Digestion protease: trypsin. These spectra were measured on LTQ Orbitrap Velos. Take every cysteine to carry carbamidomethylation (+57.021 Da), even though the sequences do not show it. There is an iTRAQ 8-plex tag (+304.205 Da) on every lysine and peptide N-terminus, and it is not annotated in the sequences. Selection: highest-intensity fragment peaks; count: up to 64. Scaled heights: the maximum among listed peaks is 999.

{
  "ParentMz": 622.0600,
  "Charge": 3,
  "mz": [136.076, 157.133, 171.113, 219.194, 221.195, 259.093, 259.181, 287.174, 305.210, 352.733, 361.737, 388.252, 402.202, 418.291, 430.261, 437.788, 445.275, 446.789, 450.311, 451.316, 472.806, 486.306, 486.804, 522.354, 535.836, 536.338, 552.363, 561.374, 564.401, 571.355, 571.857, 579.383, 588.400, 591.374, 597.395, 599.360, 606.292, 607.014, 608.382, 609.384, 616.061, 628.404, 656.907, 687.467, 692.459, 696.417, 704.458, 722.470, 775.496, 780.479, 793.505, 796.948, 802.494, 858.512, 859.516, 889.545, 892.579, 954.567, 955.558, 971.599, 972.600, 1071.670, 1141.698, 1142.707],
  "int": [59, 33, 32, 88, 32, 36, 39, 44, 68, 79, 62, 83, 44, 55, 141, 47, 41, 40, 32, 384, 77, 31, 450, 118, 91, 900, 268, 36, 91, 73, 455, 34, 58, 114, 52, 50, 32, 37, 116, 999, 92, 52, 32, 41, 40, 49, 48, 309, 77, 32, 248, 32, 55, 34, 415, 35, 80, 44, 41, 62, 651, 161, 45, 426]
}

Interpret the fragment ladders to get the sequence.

The precursor ion (m/z 622.0600, charge 3+) has a neutral mass of 1863.158 Da.

Reading the y ions from the C-terminus, with water plus a proton (19.018) as the start:
y1 451.316: +432.298 = K(+304.21)
y2 552.363: +101.047 = T
y3 609.384: +57.021 = G
y4 722.470: +113.086 = L/I
y5 793.505: +71.035 = A
y6 892.579: +99.074 = V
From the final y ion to the whole peptide (MH+): 971.59 = a gap that this step does not resolve

b ladder, starting at 1.007 for a proton, read from the N-terminus:
b1 418.291: +417.284 = L/I with the terminal +304.21
b3 588.400: +170.109 = a gap (could be A + V, or G + L/I, in either order)
b4 687.467: +99.067 = V
b5 802.494: +115.027 = D
b6 859.516: +57.022 = G
b7 972.600: +113.084 = L/I
b8 1071.670: +99.070 = V
b9 1142.707: +71.037 = A

Reading, N- to C-terminus: L[170.109]VDGLVALGTK (unresolved stretches are given as masses). L stands for leucine or isoleucine, which have the same mass.

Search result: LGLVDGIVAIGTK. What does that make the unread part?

GL accounts for the 170.109 gap (calc. 170.106).
Total: 1863.165 Da calculated, 1863.158 Da from the precursor.

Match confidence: 0.99
Fragment matches: 171.113 = int GL | 305.210 = tag ion | 352.733 = y4-H2O^2 | 361.737 = y4^2 | 388.252 = y5-H2O^2 | 418.291 = b1 | 437.788 = y6-H2O^2 | 446.789 = y6^2 | 451.316 = y1 | 552.363 = y2 | 588.400 = b3 | 591.374 = y3-H2O | 609.384 = y3 | 616.061 = precursor-H2O^3 | 687.467 = b4 | 704.458 = y4-H2O | 722.470 = y4 | 775.496 = y5-H2O | 793.505 = y5 | 802.494 = b5 | 859.516 = b6 | 892.579 = y6 | 972.600 = b7 | 1071.670 = b8 | 1142.707 = b9